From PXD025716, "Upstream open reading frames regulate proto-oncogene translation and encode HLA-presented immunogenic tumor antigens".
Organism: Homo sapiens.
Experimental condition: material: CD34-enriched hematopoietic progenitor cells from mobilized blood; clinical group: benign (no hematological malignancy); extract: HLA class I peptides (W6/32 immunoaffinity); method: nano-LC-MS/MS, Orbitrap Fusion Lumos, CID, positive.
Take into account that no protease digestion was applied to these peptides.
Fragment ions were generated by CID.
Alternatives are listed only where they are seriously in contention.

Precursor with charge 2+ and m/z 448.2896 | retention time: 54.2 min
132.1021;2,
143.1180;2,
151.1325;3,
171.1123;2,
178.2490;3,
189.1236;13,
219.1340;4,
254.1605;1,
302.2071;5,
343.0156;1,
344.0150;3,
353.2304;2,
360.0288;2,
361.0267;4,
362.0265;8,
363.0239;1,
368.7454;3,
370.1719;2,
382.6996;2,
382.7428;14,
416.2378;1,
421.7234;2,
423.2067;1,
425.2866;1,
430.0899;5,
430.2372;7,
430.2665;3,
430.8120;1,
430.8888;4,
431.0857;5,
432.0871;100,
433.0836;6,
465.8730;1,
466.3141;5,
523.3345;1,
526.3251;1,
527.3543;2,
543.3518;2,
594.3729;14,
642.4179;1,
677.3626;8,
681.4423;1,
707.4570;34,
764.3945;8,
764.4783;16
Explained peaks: 132.1021 y1 +L | 189.1236 y2 +G | 302.2071 y3 +L | 430.2665 y5 +GA | 543.3518 y6 +I | 642.4179 y7 +V | 254.1605 b2 +RP | 353.2304 b3 +V | 466.3141 b4 +I | 523.3345 b5 +G | 594.3729 b6 +A | 707.4570 b7 +L | 764.4783 b8 +G | 382.7428 b8++ | 171.1123 y2-H2O
Proposed sequence: RPVIGALGL - 99%
Calculated mass: 894.5651 Da
Intensity explained: 37%
Bond coverage: 7 of 8
Precursor neutral mass: 894.565 Da
Order not fixed by the main ion series: R1-P2